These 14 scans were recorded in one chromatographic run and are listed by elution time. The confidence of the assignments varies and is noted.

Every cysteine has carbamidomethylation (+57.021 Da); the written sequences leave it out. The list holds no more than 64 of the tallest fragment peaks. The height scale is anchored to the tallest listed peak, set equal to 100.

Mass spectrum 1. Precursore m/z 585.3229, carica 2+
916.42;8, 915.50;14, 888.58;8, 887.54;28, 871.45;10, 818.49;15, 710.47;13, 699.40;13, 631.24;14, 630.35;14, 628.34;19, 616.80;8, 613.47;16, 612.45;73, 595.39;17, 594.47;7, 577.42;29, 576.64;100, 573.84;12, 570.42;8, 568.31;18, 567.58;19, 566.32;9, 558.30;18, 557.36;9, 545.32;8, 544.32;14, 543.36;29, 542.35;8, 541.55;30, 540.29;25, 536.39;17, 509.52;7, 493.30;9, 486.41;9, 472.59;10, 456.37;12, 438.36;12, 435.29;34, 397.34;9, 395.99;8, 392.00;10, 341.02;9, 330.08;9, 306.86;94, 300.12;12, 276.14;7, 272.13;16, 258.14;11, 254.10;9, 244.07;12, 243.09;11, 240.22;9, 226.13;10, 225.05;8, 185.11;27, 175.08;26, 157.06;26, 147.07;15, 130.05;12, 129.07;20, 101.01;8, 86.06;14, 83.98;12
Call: EQVVRSGAAPR (confidence 0.65); else QNSIDPALRR (confidence 0.15)
Different peptides fit this precursor.
Ions assigned under the best match: 175.08 [y1], 272.13 [y2], 558.30 [y6], 258.14 [b2], 456.37 [b4], 612.45 [b5], 306.86 [b5(2+)], 699.40 [b6], 157.06 [y1-18], 254.10 [y2-18], 540.29 [y6-18], 240.22 [b2-18], 438.36 [b4-18], 594.47 [b5-18], 595.39 [b5-17], 576.64 [precursor-18(2+)], 613.47 [b5+i]

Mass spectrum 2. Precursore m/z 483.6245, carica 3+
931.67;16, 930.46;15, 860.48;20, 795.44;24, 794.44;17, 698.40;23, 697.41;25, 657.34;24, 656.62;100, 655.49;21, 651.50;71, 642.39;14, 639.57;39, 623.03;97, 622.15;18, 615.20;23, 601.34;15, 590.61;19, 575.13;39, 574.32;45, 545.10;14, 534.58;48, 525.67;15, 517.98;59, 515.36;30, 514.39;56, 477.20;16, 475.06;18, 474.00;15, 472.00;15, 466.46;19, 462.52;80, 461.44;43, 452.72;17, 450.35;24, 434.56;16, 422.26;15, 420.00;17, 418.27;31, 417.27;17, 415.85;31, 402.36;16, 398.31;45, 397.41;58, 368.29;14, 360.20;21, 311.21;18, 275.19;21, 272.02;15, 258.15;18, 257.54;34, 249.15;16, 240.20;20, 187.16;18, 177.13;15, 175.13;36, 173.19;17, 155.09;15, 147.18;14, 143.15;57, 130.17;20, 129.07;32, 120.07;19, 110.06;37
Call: LKAHIASLTPAAAGK (confidence 0.95)
Elemental formula: C65H113N19O18
Intensity explained: 13%
Protein match: G protein gamma domain-containing protein (TGME49_252880, S8FDT0)
Order not fixed by the main ion series: L1-H4, I5-L8, A13-G14
Ions assigned: 147.18 [y1], 275.19 [y3], 417.27 [y5], 514.39 [y6], 615.20 [y7], 450.35 [b4], 129.07 [y1-18], 187.16 [y2-17], 110.06 [imm H]

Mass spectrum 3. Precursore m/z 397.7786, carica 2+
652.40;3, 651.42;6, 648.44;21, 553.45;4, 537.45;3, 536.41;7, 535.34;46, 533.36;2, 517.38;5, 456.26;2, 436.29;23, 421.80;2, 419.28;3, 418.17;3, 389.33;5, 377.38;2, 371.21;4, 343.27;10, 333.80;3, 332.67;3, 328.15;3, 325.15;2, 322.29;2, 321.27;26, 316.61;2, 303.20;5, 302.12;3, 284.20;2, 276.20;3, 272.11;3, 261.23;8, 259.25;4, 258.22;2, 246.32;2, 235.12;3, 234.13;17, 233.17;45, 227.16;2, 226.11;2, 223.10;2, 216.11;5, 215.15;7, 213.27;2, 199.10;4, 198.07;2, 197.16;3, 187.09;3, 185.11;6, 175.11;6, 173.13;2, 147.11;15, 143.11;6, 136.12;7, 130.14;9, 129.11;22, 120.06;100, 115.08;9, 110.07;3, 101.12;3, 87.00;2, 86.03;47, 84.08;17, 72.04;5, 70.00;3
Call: KLPLPVK (confidence 0.80)
Ions assigned: 147.11 [y1], 343.27 [y3], 456.26 [y4], 553.45 [y5], 648.44 [b6], 129.11 [y1-18], 321.27 [b3-18], 101.12 [a1], 70.00 [imm P], 72.04 [imm V], 86.03 [imm L/I]

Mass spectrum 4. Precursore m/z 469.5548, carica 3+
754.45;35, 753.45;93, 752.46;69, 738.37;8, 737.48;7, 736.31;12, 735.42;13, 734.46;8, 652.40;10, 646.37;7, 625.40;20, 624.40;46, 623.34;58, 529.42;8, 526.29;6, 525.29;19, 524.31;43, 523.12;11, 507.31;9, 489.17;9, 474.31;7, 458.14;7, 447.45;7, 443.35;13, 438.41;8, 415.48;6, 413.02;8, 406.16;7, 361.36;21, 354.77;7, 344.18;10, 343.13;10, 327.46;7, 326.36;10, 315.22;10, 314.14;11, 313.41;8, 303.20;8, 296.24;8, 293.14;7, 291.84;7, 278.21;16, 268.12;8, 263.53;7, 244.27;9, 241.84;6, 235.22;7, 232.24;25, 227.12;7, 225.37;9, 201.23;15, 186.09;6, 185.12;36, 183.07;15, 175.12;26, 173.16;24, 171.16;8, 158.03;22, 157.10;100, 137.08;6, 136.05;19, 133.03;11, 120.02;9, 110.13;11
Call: unassigned

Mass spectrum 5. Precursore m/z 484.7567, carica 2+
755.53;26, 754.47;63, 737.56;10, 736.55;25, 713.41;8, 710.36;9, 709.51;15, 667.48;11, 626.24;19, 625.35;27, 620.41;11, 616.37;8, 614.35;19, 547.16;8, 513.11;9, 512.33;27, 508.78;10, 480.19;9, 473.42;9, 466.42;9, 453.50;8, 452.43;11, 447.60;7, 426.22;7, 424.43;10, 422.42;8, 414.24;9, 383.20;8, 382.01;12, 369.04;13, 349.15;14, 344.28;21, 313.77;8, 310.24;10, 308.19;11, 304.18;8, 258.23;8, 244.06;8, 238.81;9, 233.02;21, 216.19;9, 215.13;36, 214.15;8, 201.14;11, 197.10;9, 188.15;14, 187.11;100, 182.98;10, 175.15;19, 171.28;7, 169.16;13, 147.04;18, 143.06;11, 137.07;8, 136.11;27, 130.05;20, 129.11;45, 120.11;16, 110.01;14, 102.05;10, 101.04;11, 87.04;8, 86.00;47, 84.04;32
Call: TLEIYSSR (confidence 0.85)
Elemental formula: C42H69N11O15
Intensity explained: 42%
Protein match: Replication factor C subunit 5, putative (TGME49_273950, A0A125YX48)
Order not fixed by the main ion series: T1-L2
Ions assigned: 175.15 [y1], 349.15 [y3], 512.33 [y4], 625.35 [y5], 754.47 [y6], 215.13 [b2], 344.28 [b3], 620.41 [b5], 244.06 [y2-18], 304.18 [y5-18(2+)], 197.10 [b2-18], 187.11 [a2], 86.00 [imm L/I], 136.11 [imm Y], 755.53 [y6+i]

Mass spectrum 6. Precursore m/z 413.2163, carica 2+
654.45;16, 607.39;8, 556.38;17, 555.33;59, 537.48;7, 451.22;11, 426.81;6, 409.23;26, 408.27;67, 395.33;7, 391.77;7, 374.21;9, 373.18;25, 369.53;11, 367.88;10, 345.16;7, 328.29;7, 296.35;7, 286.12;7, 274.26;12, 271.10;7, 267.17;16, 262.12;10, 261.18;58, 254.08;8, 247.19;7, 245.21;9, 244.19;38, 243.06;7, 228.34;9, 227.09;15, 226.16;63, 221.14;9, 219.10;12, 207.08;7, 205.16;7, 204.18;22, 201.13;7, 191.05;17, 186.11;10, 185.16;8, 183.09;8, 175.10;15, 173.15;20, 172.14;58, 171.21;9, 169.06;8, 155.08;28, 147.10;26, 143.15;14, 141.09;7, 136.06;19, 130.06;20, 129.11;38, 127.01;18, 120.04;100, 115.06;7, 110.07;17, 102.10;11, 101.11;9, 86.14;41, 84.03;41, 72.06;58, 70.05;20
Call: GNVFFGGK (confidence 0.99)
Elemental formula: C39H56N10O10
Intensity explained: 50%
Protein match: Metaxin glutathione S-transferase domain-containing protein (TGME49_255440, A0A125YUW8)
Order not fixed by the main ion series: G1-N2
Ions assigned: 147.10 [y1], 204.18 [y2], 261.18 [y3], 408.27 [y4], 555.33 [y5], 654.45 [y6], 172.14 [b2], 271.10 [b3], 129.11 [y1-18], 186.11 [y2-18], 244.19 [y3-17], 155.08 [b2-17], 254.08 [b3-17], 72.06 [imm V], 120.04 [imm F], 409.23 [y4+i], 556.38 [y5+i]

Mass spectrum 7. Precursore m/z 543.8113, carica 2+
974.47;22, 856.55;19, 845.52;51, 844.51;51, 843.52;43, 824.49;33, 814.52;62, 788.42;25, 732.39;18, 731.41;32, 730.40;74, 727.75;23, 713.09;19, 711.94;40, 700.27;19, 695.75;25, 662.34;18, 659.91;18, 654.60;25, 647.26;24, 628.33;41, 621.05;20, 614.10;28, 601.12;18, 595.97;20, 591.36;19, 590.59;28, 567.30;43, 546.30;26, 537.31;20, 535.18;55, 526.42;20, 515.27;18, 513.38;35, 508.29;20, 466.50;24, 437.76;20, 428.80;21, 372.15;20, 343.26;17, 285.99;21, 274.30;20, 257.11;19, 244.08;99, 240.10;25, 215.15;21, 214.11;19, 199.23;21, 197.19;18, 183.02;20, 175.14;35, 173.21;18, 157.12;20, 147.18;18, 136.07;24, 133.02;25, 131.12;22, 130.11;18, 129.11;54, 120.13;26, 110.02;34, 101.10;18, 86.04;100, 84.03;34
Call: not identified

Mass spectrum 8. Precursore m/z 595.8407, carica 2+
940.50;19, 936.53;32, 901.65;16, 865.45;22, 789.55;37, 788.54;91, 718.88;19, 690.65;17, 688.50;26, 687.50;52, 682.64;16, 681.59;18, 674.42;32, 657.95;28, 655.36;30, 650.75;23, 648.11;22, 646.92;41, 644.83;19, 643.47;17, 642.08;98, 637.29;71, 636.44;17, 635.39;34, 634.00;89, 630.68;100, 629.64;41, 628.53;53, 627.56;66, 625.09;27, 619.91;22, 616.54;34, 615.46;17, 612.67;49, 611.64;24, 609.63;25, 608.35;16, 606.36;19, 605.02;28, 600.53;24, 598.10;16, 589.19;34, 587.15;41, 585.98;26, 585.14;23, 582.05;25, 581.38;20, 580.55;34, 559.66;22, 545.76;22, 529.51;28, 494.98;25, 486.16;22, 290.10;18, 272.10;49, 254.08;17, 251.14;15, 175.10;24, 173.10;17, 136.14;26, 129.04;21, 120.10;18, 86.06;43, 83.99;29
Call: DSSLTSALLRK (confidence 0.95)
Elemental formula: C50H91N15O18
Intensity explained: 23%
Protein match: Uncharacterized protein (TGME49_230340, S8GB40)
Order not fixed by the main ion series: D1-S2, L8-K11
Ions assigned: 529.51 [y4], 600.53 [y5], 687.50 [y6], 788.54 [y7], 901.65 [y8], 494.98 [y9(2+)], 290.10 [b3], 272.10 [b3-18], 175.10 [a2], 587.15 [precursor-18(2+)], 86.06 [imm L/I], 688.50 [y6+i], 789.55 [y7+i]

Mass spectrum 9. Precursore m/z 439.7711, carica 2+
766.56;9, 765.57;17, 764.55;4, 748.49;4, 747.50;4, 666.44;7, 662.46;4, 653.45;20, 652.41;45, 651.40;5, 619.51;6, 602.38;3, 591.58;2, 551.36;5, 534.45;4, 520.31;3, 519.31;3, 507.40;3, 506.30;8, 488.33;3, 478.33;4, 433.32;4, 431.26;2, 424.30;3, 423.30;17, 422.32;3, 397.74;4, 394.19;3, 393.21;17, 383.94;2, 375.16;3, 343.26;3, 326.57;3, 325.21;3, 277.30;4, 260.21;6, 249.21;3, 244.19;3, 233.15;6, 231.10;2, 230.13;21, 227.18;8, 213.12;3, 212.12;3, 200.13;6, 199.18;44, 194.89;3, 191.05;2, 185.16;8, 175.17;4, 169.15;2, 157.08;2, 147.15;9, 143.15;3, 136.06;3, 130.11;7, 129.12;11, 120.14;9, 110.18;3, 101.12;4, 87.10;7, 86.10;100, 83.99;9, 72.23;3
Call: LLTQYLK (confidence 0.95)
Elemental formula: C42H71N9O11
Intensity explained: 40%
Protein match: Ribosomal protein RPL6 (RPL6, S8EXW9)
Order not fixed by the main ion series: none
Ions assigned: 147.15 [y1], 260.21 [y2], 423.30 [y3], 551.36 [y4], 652.41 [y5], 765.57 [y6], 227.18 [b2], 619.51 [b5], 129.12 [y1-18], 747.50 [y6-18], 748.49 [y6-17], 602.38 [b5-17], 199.18 [a2], 136.06 [imm Y], 424.30 [y3+i], 653.45 [y5+i], 766.56 [y6+i]

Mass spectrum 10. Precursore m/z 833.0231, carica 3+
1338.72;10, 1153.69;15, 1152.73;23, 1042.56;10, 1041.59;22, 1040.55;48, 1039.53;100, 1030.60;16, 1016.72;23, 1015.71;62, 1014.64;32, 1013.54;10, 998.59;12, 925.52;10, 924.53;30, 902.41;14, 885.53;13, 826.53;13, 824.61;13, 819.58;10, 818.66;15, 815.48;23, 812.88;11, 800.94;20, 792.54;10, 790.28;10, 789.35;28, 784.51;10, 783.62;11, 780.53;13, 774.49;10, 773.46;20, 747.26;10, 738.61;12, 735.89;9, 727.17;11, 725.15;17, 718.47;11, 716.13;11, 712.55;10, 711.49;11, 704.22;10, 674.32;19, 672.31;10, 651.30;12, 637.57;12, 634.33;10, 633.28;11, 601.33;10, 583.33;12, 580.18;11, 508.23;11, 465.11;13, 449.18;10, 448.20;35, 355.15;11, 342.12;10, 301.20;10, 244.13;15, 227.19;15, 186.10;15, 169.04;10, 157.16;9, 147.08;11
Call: not identified

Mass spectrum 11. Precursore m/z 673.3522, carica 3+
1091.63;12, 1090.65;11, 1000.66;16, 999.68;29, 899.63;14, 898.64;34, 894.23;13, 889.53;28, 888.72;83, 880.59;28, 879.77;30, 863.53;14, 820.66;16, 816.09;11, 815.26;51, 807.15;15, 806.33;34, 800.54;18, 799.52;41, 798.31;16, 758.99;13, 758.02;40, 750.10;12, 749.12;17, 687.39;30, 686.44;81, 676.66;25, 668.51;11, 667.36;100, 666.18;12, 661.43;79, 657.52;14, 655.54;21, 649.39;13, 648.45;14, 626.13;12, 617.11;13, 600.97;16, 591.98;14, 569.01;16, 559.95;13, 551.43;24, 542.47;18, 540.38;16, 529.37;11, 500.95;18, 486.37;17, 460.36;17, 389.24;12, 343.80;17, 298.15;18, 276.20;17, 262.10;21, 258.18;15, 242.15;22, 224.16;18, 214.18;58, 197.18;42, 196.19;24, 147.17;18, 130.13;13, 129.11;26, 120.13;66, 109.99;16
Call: no confident match

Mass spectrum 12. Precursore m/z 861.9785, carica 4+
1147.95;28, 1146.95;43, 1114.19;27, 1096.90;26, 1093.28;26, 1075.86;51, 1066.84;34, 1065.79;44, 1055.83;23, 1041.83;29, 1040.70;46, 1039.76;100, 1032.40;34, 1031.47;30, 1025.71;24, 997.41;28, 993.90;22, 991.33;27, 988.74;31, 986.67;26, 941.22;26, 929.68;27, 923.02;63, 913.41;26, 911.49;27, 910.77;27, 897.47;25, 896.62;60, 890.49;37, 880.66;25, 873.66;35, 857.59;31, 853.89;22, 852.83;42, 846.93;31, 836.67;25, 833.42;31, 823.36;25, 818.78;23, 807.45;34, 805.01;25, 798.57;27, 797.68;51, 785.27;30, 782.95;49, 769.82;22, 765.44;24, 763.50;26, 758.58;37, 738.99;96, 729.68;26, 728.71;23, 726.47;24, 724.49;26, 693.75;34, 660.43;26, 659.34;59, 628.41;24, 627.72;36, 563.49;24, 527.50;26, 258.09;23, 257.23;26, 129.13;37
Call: no peptide assigned

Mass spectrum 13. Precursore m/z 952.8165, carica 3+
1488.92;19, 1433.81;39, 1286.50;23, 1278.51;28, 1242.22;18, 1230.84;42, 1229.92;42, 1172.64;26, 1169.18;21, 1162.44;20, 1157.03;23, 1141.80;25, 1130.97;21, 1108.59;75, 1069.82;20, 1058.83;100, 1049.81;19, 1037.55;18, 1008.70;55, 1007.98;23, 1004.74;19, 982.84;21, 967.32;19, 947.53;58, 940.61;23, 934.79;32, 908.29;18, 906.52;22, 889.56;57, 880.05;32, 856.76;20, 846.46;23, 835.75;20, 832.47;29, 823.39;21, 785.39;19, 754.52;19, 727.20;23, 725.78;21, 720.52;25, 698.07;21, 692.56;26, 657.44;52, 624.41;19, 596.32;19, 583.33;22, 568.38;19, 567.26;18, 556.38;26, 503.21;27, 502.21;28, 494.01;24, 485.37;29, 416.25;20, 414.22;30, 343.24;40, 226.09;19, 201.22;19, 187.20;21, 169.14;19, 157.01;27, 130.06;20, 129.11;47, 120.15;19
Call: GVELNEVTSSGLTHGVEETFLTAAAPAR (confidence 0.90)
Elemental formula: C123H198N34O44
Intensity explained: 29%
Protein match: PhoD-like phosphatase metallophosphatase domain-containing protein (TGME49_252380, S8GTI2)
Order not fixed by the main ion series: G1-E3, E6-V7, S9-T13, H14-L21, P26-R28
Ions assigned: 343.24 [y3], 414.22 [y4], 485.37 [y5], 556.38 [y6], 657.44 [y7], 785.39 [y15(2+)], 1007.98 [y20(2+)], 1058.83 [y21(2+)], 1172.64 [y23(2+)], 1229.92 [y24(2+)], 1286.50 [y25(2+)], 624.41 [b6-18], 846.46 [b17-18(2+)], 129.11 [a2], 120.15 [imm F]

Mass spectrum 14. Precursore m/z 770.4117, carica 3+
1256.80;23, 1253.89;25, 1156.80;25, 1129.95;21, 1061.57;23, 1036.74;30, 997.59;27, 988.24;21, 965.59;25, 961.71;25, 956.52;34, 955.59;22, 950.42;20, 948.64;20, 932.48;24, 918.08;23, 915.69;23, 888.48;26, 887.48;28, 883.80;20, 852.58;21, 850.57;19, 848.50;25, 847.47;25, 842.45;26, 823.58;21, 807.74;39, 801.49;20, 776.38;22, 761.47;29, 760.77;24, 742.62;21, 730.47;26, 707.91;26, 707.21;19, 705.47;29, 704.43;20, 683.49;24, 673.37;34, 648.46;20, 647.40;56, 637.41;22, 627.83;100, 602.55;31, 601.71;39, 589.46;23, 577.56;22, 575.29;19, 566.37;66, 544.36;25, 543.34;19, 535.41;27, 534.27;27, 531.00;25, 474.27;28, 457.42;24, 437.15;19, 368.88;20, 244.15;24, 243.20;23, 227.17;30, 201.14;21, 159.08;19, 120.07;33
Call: RAAPM[Oxidation]PPPLLAAAASAFAWQQK (confidence 0.40)
Ions assigned: 589.46 [y4], 807.74 [y6], 965.59 [y8], 1036.74 [y9], 543.34 [b5], 474.27 [b9(2+)], 531.00 [b10(2+)], 566.37 [b11(2+)], 601.71 [b12(2+)], 637.41 [b13(2+)], 673.37 [b14(2+)], 120.07 [imm F], 159.08 [imm W]

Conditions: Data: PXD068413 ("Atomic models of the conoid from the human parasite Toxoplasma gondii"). Species sampled: Toxoplasma gondii. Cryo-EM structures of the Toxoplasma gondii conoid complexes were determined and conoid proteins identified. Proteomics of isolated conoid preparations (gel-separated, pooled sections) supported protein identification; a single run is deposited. Proteins were proteolysed with trypsin. Spectrometer: Orbitrap Eclipse. Fragment masses are of low resolution, good to about 0.5 m/z.